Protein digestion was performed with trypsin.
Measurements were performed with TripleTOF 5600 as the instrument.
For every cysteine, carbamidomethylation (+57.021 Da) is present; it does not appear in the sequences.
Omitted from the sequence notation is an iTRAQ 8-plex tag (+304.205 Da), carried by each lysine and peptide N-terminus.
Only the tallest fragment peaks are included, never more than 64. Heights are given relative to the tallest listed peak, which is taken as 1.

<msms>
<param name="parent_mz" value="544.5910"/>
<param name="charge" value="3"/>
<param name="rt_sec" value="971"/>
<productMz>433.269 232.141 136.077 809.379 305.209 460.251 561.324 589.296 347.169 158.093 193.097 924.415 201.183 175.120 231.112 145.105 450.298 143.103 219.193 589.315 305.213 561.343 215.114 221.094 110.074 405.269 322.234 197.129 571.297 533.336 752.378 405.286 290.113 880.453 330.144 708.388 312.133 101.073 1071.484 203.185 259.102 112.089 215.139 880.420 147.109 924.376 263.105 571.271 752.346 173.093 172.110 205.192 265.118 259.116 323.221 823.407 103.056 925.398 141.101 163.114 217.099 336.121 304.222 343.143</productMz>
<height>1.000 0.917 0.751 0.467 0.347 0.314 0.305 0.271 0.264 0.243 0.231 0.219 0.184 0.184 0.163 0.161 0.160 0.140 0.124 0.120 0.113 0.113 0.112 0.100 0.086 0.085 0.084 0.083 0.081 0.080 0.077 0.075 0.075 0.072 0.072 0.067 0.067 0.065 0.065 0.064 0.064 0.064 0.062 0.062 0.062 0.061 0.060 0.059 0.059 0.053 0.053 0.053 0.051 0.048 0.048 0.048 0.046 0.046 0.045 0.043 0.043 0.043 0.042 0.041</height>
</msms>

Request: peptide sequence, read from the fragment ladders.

The precursor at m/z 544.5910 with charge 3+ has a neutral mass of 1630.751 Da.

y fragments, read from the C-terminus, starting with one water and one proton (19.018):
y1 175.120: +156.102 = R
y2 232.141: +57.021 = G
y3 347.169: +115.028 = D
y4 460.251: +113.082 = L/I
y5 589.296: +129.045 = E
y6 752.346: +163.050 = Y
y7 809.379: +57.033 = G
y8 924.415: +115.036 = D
y9 1071.484: +147.069 = F
Beyond the last y ion, up to the whole peptide (MH+): 560.27 = a stretch that the mass alone does not identify

The b ladder begins at 1.007 (a proton) and is read from the N-terminus:
b1 433.269: +432.262 = Q with the terminal +304.21
b2 561.324: +128.055 = Q
b3 708.388: +147.064 = F
b5 880.453: +172.065 = a gap, perhaps A + T, or D + G

The sequence assigned to this spectrum is QQFDGYELDGR, and its computed mass is 1630.789 Da. The mass differences alone cannot distinguish L from I.

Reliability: very strong
Fragment assignments: y1 +R (175.120) | y2 +G (232.141) | y3 +D (347.169) | y4 +L (460.251) | y5 +E (589.296) | y6 +Y (752.346) | y7 +G (809.379) | y8 +D (924.415) | y9 +F (1071.484) | b1 +Q (433.269) | b2 +Q (561.324) | b3 +F (708.388) | b5 +DG (880.453) | y1-NH3 (158.093) | y2-NH3 (215.114) | y3-NH3 (330.144) | a1 (405.269) | a2 (533.336) | internal-GY-CO (193.097) | internal-GY (221.094) | internal-FD (263.105) | internal-DGY (336.121) | imm Q (101.073) | imm Y (136.077) | tag ion (305.213)